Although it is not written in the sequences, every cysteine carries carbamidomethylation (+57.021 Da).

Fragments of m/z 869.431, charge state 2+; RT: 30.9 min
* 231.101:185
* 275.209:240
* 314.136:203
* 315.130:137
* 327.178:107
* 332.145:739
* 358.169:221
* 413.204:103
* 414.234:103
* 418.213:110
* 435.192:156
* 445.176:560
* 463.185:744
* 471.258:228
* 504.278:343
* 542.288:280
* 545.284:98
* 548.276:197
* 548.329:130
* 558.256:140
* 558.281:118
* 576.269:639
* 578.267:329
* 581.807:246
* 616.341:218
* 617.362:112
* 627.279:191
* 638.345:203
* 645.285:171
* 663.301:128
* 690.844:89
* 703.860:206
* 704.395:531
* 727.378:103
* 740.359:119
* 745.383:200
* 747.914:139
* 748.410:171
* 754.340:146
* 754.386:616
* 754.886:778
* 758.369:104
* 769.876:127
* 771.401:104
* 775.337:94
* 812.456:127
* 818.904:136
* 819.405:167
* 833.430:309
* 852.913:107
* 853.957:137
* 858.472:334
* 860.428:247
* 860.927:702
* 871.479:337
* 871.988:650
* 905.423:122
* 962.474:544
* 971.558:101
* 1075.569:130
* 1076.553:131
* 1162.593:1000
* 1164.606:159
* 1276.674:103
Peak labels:
| m/z | ion |
|---|---|
| 275.209 | y2 |
| 504.278 | y4 |
| 617.362 | y5 |
| 704.395 | y6 |
| 833.430 | y7 |
| 962.474 | y8 |
| 1075.569 | y9 |
| 1162.593 | y10 |
| 581.807 | y10 2+ |
| 638.345 | y11 2+ |
| 703.860 | y12 2+ |
| 754.386 | y13 2+ |
| 818.904 | y14 2+ |
| 231.101 | b2 |
| 332.145 | b3 |
| 463.185 | b4 |
| 576.269 | b5 |
| 663.301 | b6 |
| 905.423 | b8 |
| 745.383 | y13-H2O 2+ |
| 314.136 | b3-H2O |
| 445.176 | b4-H2O |
| 558.256 | b5-H2O |
| 645.285 | b6-H2O |
| 758.369 | b7-H2O |
| 435.192 | a4 |
| 548.276 | a5 |
| 860.428 | prec-H2O 2+ |
| 860.927 | prec-NH3 2+ |
| 358.169 | int(NDK) |
| 471.258 | int(INDK) |
| 754.886 | y13 2+ 13C |
| 819.405 | y14 2+ 13C |
Likeliest peptide: TETMISLEESINDKK
Probability correct: 99%
Not ruled out: none
Modifications: none; Explained intensity: 68%; Bonds covered: 12 of 14; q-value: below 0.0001; Observed mass: 1736.847 Da; Order taken from the database: N12-D13

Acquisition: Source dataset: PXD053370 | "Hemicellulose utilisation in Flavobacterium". This sample is of Flavobacterium sp. F52 origin. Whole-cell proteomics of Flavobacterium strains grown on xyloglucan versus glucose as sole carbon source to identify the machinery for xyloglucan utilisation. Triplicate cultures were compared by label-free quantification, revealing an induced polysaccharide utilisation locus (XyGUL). Proteins were digested with trypsin. Instrument | Orbitrap Fusion.